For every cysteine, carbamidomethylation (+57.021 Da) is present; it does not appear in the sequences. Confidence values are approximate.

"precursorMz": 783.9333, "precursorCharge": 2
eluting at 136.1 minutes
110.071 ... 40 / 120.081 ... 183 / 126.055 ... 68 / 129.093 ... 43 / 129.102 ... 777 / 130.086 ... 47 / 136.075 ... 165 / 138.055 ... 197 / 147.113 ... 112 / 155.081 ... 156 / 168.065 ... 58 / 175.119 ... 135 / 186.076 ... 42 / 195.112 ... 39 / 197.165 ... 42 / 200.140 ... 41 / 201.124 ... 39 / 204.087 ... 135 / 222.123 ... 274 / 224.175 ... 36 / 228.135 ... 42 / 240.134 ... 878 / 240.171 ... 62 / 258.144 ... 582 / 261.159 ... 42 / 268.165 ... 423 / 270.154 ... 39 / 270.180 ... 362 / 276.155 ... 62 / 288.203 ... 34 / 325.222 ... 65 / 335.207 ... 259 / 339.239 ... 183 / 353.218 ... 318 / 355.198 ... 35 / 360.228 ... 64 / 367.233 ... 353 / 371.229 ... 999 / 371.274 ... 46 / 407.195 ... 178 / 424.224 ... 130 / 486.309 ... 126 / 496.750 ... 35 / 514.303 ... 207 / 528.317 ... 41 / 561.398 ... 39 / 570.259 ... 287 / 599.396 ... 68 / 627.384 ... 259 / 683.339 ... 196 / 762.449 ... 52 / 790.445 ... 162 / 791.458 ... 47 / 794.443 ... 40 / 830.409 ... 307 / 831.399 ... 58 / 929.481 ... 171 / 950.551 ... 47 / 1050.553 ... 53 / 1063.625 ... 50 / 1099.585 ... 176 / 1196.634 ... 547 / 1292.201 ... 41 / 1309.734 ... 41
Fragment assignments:
mz,ion
147.113,y1 +K
276.155,y2 +E
407.195,y3 +M
570.259,y4 +Y
683.339,y5 +L
830.409,y6 +F
929.481,y7 +V
1099.585,y9 +GL
1196.634,y10 +P
258.144,b2 +EK
371.229,b3 +L
129.102,y1-H2O
130.086,y1-NH3
240.134,b2-H2O
353.218,b3-H2O
360.228,b7-H2O(2+)
155.081,internal-PG
261.159,internal-FL
268.165,internal-LPG
270.180,internal-GLV
339.239,internal-KLP
367.233,internal-PGLV
424.224,internal-FLY
514.303,internal-PGLVF
627.384,internal-PGLVFL
120.081,F immonium
136.075,Y immonium
Match: EKLPGLVFLYMEK, probability 0.99
Mods: none; Intensity explained: 75%; Bond coverage: 10 of 12; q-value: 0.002; Protein: Prolargin (PRELP, P51888); Position in protein: 147-159; Peptide ends: one end was not made by the enzyme

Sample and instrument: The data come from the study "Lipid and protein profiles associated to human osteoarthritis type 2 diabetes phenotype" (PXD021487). Taxon: Homo sapiens. Digestion enzyme: trypsin. Fragment spectra were generated by HCD and measured on Q Exactive.